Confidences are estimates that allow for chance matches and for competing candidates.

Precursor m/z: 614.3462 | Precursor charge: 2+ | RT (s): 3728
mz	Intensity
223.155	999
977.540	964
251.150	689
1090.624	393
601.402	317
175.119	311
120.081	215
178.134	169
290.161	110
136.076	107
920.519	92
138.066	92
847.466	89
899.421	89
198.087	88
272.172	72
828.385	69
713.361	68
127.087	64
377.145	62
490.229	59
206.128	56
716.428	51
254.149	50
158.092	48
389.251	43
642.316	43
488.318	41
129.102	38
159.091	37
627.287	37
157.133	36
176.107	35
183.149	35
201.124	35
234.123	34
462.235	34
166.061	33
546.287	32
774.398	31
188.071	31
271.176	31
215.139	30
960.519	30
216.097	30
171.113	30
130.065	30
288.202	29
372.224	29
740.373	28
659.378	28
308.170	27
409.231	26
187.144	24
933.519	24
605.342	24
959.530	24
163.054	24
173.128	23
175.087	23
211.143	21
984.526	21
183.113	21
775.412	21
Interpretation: HLGGFDIVTLR
Assignment confidence: 0.99
Modifications: none | Chemical formula: C56H90N16O15 | Theoretical neutral mass: 1226.6772 Da | Precursor error: +0.6 ppm | Share of listed intensity explained: 73% | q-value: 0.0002 | Protein: 40S ribosomal protein S4 (PTSG_09663, F2ULM6) | Protein positions: 201-211 | Precursor neutral mass: 1226.678 Da | Stretches of unproven order: G4-F5
Peaks accounted for: 175.119 -> y1; 288.202 -> y2; 389.251 -> y3; 488.318 -> y4; 601.402 -> y5; 716.428 -> y6; 920.519 -> y8; 977.540 -> y9; 1090.624 -> y10; 251.150 -> b2; 308.170 -> b3; 627.287 -> b6; 740.373 -> b7; 158.092 -> y1-NH3; 271.176 -> y2-NH3; 372.224 -> y3-NH3; 959.530 -> y9-H2O; 960.519 -> y9-NH3; 290.161 -> b3-H2O; 223.155 -> a2; 605.342 -> precursor-H2O²⁺; 171.113 -> internal LG; 173.128 -> internal VT-CO; 183.113 -> internal VT-H2O; 187.144 -> internal TL-CO; 201.124 -> internal VT; 215.139 -> internal TL; 377.145 -> internal GGFD; 120.081 -> imm(F)

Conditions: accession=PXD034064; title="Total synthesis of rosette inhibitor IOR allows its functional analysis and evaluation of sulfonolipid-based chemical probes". Digested with trypsin.